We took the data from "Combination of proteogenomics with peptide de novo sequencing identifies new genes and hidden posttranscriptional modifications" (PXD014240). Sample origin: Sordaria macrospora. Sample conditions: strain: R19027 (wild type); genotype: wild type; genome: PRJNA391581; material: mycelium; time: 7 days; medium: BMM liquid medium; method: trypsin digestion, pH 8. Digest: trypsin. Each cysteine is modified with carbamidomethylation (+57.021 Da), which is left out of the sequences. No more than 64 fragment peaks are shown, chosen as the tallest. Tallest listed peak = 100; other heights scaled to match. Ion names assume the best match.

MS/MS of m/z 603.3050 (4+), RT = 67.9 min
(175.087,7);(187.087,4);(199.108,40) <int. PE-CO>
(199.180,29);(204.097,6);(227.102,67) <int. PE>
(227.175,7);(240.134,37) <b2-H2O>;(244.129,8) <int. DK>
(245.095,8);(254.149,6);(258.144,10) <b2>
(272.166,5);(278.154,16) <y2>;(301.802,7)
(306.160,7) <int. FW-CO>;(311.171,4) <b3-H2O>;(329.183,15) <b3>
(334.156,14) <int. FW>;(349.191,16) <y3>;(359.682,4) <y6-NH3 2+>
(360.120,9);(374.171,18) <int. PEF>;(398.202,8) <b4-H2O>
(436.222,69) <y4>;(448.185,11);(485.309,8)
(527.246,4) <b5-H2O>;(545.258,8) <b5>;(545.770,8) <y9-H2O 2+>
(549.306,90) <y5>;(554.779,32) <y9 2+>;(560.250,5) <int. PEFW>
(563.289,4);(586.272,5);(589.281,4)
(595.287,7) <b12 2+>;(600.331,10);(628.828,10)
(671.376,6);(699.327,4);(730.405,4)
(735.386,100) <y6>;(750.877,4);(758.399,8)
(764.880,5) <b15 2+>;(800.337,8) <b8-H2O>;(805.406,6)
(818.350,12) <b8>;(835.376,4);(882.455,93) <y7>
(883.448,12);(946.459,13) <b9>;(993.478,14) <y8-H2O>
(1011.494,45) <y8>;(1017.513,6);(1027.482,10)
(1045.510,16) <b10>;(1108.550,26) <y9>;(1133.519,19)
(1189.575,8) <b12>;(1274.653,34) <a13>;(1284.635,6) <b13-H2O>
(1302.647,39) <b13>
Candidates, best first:
1) EKASESADKVSGIPEFWLSAMK [0.99]
Molecular formula: C107H168N26O35S; Monoisotopic mass: 2409.1886 Da; Precursor error: +0.9 ppm; Share of listed intensity explained: 81%; Bond coverage: 15 of 21; From protein: Nucleosome assembly protein (SMACR_04506, A0A8S9A309); Position in protein: 267-288; Protein's organism: Sordaria macrospora; Measured neutral mass: 2409.191 Da